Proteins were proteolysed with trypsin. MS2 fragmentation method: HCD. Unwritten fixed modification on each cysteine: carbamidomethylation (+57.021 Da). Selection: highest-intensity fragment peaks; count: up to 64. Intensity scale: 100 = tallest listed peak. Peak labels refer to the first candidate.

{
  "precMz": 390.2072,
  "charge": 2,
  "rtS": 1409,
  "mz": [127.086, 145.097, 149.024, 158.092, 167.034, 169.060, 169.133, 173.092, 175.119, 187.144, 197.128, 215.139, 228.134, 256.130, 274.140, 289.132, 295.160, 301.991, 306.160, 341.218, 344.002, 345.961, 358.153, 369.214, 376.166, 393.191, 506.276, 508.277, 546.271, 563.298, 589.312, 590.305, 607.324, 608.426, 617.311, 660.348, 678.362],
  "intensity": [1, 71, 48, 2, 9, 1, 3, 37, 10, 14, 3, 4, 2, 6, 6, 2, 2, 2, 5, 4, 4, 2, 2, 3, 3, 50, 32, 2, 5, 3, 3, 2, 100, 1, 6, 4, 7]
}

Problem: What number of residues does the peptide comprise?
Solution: Residues: 7.

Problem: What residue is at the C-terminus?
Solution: The residue is arginine (R).

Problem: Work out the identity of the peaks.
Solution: 175.119 = y1, 306.160 = y2, 393.191 = y3, 506.276 = y4, 607.324 = y5, 678.362 = y6, 173.092 = b2, 274.140 = b3, 158.092 = y1-NH3, 289.132 = y2-NH3, 376.166 = y3-NH3, 589.312 = y5-H2O, 295.160 = y5-H2O^2+, 660.348 = y6-H2O, 256.130 = b3-H2O, 369.214 = b4-H2O, 145.097 = a2, 187.144 = int TL-CO, 197.128 = int TL-H2O, 215.139 = int TL

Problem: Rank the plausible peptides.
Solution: TATLSMR
Probability correct: 99%

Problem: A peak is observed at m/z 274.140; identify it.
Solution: The ion observed at m/z 274.140 is b3. It represents the first 3 residues (TAT), charge 1+.

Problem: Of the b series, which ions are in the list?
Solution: b2 and b3.

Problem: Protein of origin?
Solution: BCL2/adenovirus E1B 19 kDa protein-interacting protein 3 (BNIP3, Q12983), residues 140 to 146.